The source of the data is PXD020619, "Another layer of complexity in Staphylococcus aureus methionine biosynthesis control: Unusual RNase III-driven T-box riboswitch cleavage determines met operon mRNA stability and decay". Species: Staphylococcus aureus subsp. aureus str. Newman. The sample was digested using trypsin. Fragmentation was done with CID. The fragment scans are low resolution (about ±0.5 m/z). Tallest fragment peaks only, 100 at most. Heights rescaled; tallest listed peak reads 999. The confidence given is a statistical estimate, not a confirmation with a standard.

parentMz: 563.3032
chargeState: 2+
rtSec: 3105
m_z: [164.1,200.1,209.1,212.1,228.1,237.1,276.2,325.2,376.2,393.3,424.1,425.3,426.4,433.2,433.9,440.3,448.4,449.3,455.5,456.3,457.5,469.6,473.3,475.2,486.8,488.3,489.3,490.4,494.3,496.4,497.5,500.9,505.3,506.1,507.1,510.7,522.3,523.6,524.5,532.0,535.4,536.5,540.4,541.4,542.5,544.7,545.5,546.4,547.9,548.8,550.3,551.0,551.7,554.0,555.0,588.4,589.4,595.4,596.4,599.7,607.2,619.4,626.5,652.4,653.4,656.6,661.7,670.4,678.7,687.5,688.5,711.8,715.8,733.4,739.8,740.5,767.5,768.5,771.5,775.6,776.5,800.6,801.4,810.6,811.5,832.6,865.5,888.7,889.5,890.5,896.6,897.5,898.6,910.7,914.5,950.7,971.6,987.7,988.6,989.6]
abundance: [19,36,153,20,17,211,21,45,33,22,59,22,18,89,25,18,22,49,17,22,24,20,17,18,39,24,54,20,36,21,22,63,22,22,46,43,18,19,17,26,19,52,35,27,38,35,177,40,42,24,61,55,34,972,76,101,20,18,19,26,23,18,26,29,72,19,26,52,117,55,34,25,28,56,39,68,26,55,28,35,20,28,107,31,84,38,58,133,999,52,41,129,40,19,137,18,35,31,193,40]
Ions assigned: 209.1: a2, 212.1: y2, 237.1: b2, 276.2: b3-H2O, 325.2: y3, 393.3: b4, 456.3: y4, 489.3: b5-H2O, 554.0: p-H2O 2+, 652.4: b6-H2O, 653.4: b6-NH3, 670.4: b6, 733.4: y6, 801.4: b7, 889.5: y8, 890.5: y8 isotope, 896.6: b8-H2O, 897.5: b8-NH3, 898.6: b8-NH3 isotope, 914.5: b8, 988.6: y9, 989.6: y9 isotope
Potential peptides:
- HVGVNYMLGK(+8), firm
Mods: a heavy SILAC label on K10
Error: +2.4 ppm
Share of listed intensity explained: 54%
Bonds covered: 6 of 9
From protein: Tyrosine--tRNA ligase (tyrS, A6QHR2)
Organism: Staphylococcus aureus
Neutral mass: 1124.592 Da